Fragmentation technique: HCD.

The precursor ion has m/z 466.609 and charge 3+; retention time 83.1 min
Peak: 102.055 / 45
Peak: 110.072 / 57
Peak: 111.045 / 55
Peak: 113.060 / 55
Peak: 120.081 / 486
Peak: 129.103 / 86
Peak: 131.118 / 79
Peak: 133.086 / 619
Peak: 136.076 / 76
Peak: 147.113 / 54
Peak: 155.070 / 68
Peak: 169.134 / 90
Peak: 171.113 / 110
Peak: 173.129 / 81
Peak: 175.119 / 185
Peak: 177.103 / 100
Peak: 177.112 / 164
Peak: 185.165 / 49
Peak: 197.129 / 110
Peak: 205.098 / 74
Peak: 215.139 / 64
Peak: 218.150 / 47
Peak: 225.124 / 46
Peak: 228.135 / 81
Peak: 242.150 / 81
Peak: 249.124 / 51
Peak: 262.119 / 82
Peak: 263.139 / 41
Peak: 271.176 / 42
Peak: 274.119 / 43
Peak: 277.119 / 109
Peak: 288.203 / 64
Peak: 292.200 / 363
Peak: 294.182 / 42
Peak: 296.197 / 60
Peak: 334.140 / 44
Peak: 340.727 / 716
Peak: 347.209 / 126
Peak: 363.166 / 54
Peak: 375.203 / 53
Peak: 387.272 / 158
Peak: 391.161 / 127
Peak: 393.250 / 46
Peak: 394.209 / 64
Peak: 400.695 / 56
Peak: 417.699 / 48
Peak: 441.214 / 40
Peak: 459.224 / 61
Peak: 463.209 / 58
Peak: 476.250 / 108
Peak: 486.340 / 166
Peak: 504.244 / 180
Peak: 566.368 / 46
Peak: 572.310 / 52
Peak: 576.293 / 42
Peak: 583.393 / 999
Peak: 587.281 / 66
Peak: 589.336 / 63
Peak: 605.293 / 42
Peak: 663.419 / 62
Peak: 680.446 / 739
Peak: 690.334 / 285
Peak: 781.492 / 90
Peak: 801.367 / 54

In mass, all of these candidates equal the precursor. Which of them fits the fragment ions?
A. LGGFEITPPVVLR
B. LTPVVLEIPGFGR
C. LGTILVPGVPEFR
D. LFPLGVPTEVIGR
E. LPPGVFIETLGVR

The answer is A, LGGFEITPPVVLR.

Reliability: 99%
What each peak is:
imm(E) 102.055
imm(F) 120.081
PV-CO internal 169.134
b2 171.113
y1 175.119
GF-CO internal 177.103
PV internal 197.129
GF internal 205.098
IT internal 215.139
b3 228.135
FE-CO internal 249.124
GGF internal 262.119
y2-NH3 271.176
FE internal 277.119
y2 288.203
y5^2 292.200
PPV internal 294.182
PVV internal 296.197
GFE internal 334.140
y6^2 340.727
a4 347.209
b4 375.203
y3 387.272
GGFE internal 391.161
PPVV internal 393.250
a5 476.250
y4 486.340
b5 504.244
y5-NH3 566.368
y5 583.393
y6-NH3 663.419
y6 680.446
y7 781.492